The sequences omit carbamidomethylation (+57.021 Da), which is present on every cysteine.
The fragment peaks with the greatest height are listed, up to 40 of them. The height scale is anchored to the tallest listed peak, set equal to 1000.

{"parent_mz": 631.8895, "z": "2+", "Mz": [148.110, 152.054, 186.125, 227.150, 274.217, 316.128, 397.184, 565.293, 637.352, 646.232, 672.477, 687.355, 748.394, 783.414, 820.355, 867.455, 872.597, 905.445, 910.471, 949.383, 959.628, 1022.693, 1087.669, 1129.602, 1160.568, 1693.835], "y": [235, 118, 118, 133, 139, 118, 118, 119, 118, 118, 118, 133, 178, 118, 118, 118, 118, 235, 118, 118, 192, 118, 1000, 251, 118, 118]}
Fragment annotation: none made
Assignment: no confident match

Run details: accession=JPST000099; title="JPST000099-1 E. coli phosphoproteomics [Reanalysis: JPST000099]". Sample source (organism): Escherichia coli. Conditions of this sample: extract: phosphopeptide enrichment. The digestion used trypsin. MS instrument: TripleTOF 5600.